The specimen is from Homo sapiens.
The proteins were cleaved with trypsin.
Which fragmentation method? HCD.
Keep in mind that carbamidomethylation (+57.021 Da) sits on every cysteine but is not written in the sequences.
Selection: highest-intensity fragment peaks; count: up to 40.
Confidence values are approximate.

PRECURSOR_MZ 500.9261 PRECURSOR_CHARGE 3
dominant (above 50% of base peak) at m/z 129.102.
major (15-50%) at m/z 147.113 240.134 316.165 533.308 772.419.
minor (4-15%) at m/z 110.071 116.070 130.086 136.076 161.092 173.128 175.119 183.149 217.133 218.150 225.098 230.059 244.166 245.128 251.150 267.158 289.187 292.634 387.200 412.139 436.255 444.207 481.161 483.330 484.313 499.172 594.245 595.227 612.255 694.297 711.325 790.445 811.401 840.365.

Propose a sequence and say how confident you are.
{"CNHSLVEKPFAAK": "very strong"}

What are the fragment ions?
110.071 (immonium H), 129.102 (y_1-18), 130.086 (y_1-17), 147.113 (y_1), 217.133 (internal PF-28), 218.150 (y_2), 225.098 (internal HS), 245.128 (internal PF), 267.158 (y_5^2), 289.187 (y_3), 316.165 (internal PFA), 387.200 (internal PFAA), 412.139 (b_3), 436.255 (y_4), 481.161 (b_4-18), 499.172 (b_4), 533.308 (y_5), 594.245 (b_5-18), 595.227 (b_5-17), 612.255 (b_5), 694.297 (b_6-17), 711.325 (b_6), 790.445 (y_7), 840.365 (b_7)

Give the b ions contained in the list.
b3, b4, b5, b6 and b7.

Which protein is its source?
Four and a half LIM domains protein 5 (FHL5, Q5TD97), residues 72 to 84.

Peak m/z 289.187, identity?
The identity of the m/z 289.187 peak is y_3: the last 3 residues (AAK), charge 1+.